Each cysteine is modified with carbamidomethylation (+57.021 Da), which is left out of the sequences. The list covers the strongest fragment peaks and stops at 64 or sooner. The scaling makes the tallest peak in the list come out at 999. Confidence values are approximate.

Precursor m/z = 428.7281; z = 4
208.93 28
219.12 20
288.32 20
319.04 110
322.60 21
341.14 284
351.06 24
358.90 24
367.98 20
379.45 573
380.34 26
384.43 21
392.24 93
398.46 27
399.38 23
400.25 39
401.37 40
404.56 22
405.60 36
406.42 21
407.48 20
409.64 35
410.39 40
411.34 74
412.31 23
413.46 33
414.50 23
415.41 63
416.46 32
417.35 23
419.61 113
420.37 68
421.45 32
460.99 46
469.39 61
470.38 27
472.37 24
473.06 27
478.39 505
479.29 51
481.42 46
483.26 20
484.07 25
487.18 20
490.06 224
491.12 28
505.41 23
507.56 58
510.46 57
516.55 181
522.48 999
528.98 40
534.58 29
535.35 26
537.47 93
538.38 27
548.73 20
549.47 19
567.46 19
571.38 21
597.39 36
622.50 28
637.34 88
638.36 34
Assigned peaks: {"401.37": "y3+", "516.55": "y4+", "379.45": "y6++", "490.06": "y12+++", "522.48": "y13+++", "478.39": "b8++"}
Rank 1: FPSHFSHDLKDLLR
Confidence in the match: very high
Runners-up: none found
Calculated monoisotopic mass: 1710.8842 Da
Bond coverage: 5 of 13

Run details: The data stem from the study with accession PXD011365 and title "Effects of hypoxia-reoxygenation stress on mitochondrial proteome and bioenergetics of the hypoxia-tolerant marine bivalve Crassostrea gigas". The specimen is from Magallana gigas. Sample conditions: material: gill mitochondria; extract: phosphoprotein-enriched mitochondrial proteins. The enzyme used for digestion was trypsin. Fragments were measured at unit resolution, so match them within 0.5 m/z.